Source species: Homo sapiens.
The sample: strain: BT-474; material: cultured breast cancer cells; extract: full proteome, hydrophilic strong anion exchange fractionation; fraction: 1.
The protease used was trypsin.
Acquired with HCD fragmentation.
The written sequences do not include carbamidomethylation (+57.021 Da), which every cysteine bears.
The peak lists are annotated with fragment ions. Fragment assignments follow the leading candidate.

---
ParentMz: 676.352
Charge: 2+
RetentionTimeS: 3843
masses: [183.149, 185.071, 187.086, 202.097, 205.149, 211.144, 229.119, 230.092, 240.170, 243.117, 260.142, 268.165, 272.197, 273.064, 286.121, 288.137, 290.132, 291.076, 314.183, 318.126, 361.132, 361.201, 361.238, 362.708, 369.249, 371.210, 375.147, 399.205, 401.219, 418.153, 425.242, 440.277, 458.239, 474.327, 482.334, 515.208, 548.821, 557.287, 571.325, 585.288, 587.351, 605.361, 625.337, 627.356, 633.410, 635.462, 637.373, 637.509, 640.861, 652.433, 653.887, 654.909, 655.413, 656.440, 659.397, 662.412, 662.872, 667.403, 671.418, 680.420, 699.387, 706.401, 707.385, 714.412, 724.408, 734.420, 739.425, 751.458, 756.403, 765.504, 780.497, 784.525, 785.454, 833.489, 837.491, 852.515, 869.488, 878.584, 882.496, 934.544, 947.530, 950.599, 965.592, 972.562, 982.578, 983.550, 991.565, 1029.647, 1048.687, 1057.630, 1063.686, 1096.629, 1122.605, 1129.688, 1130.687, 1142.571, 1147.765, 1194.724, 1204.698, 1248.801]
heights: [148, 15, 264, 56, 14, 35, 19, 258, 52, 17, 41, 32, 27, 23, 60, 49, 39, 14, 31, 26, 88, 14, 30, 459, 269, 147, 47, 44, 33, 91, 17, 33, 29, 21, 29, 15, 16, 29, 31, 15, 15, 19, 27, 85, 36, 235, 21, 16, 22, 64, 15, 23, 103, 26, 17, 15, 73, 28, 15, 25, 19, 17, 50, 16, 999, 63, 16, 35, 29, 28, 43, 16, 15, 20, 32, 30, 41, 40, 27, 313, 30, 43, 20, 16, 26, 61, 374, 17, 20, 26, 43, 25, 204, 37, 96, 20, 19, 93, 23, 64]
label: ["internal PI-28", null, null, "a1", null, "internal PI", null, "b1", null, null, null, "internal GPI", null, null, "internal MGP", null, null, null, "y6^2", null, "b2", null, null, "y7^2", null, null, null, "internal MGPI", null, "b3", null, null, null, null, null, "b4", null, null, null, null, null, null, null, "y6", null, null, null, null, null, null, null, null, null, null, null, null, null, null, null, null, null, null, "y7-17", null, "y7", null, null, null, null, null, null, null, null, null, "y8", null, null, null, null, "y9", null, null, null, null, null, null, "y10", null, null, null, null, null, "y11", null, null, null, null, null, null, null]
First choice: [Carbamyl]-WMGPIPPAVNAR (99%)
Formula: C61H94N18O15S | Theoretical neutral mass: 1350.6867 Da | Explained intensity: 51% | Source protein: Glutathione S-transferase kappa 1 (GSTK1, Q9Y2Q3) | Organism: Homo sapiens | Measured neutral mass: 1350.689 Da | Order not fixed by the main ion series: P7-R12